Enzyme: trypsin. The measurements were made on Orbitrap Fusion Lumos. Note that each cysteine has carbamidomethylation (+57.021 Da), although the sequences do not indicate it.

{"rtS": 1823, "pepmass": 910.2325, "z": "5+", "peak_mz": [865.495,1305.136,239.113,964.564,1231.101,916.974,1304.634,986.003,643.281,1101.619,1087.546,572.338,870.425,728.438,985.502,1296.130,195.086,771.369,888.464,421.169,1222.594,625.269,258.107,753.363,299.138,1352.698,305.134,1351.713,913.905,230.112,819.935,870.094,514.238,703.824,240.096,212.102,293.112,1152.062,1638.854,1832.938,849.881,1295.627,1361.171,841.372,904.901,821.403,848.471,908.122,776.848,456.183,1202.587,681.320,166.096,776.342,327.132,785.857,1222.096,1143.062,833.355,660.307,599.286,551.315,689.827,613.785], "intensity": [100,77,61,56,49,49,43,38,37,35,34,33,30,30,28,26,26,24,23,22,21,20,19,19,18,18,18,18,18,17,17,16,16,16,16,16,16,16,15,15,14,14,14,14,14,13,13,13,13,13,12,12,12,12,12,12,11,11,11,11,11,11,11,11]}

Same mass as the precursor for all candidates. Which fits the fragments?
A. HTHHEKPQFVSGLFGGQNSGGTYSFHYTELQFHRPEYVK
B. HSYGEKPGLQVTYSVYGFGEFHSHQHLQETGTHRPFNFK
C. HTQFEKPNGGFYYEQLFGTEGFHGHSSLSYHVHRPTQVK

HTQFEKPNGGFYYEQLFGTEGFHGHSSLSYHVHRPTQVK, candidate C.

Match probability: 99%
Assignments: int HG 195.086, int PN 212.102, int TQ 230.112, b2 239.113, int EQ-H2O 240.096, int EQ 258.107, int YE 293.112, int YY-CO 299.138, int YY 327.132, int YEQ 421.169, b4 514.238, y9²⁺ 551.315, y5 572.338, b11-NH3²⁺ 613.785, b5-H2O 625.269, b5 643.281, b12²⁺ 703.824, y6 728.438, b6-H2O 753.363, b6 771.369, b13-H2O²⁺ 776.342, b13-NH3²⁺ 776.848, y14²⁺ 819.935, y7-NH3 848.471, b14²⁺ 849.881, y7 865.495, y23³⁺ 870.094, y23³⁺+i 870.425, y15²⁺ 888.464, b15-H2O²⁺ 904.901, b15²⁺ 913.905, y16²⁺ 916.974, y8 964.564, y17²⁺ 985.502, y17²⁺+i 986.003, y19²⁺ 1087.546, y9 1101.619, y20-H2O²⁺ 1143.062, y20²⁺ 1152.062, y21²⁺ 1202.587, y22-H2O²⁺ 1222.096, y22-NH3²⁺ 1222.594, y22²⁺ 1231.101, y23-H2O²⁺ 1295.627, y23-NH3²⁺ 1296.130, y23²⁺ 1304.634, y23²⁺+i 1305.136, y11 1351.713, y24²⁺ 1361.171, y14 1638.854, y16 1832.938